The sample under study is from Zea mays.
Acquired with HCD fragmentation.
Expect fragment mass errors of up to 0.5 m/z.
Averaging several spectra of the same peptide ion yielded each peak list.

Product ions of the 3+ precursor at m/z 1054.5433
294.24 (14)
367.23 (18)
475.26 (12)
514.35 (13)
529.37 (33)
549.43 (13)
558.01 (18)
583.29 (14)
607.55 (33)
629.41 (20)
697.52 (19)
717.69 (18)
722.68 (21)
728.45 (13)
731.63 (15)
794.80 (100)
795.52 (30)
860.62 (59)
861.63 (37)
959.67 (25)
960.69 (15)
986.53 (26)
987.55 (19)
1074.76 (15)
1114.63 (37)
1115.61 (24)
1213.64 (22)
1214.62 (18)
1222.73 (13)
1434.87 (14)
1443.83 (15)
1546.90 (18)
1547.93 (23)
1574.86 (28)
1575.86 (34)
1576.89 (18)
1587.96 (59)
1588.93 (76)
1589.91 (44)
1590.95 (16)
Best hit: RDGLSPASSDQVFTLPGPDFDVPTLLAAFK
Estimated probability: 90%
Lower-ranked matches: none
Formula: C144H221N35O45 | Cleavages seen: 13 of 29 | Residues the ladder does not order: R1-S5, P6-A7, S8-D10, F13-T14, P16-G17, P18-F20, P23-L25, L26-A28, F29-K30
Peaks accounted for: y2 294.24, b5 529.37, y5 549.43, b11^2 558.01, b12^2 607.55, b7 697.52, y13^2 717.69, b14^2 731.63, y15^2 794.80, y8 860.62, y8 13C 861.63, y9 959.67, y9 13C 960.69, b10 986.53, b10 13C 987.55, y10 1074.76, b11 1114.63, b11 13C 1115.61, b12 1213.64, b12 13C 1214.62, b28^2 1434.87, b14-H2O 1443.83, a15 1546.90, b15 1574.86, y15 1587.96